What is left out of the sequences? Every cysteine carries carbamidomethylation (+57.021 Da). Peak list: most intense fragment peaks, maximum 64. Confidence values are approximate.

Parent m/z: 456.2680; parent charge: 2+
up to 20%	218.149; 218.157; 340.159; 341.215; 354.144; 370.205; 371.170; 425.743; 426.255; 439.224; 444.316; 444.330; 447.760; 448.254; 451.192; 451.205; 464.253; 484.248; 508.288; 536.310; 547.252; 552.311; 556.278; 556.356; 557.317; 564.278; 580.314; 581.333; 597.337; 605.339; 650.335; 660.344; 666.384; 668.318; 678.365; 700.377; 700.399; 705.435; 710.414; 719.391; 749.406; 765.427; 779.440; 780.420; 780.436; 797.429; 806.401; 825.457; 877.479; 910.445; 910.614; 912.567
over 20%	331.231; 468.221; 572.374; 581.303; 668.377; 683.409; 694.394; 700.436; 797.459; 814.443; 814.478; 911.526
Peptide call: PNQQLLAK (confidence 0.99)
Modifications: none; Theoretical neutral mass: 910.5236 Da; Backbone bonds with an ion: 7 of 7; Measured neutral mass: 910.521 Da; Peptide ends: one end was not made by the enzyme
Fragment assignments: 218.149 is y(2); 331.231 is y(3); 340.159 is b(3); 370.205 is int. QQL; 444.316 is y(4); 447.760 is parent-NH3^2; 451.192 is b(4)-NH3; 468.221 is b(4); 484.248 is int. NQQL; 564.278 is b(5)-NH3; 572.374 is y(5); 581.303 is b(5); 683.409 is y(6)-NH3; 694.394 is b(6); 700.436 is y(6); 765.427 is b(7); 797.459 is y(7)-NH3; 814.478 is y(7); 911.526 is parent

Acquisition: Proteins were digested with trypsin. Data were collected with CID fragmentation on autoflex.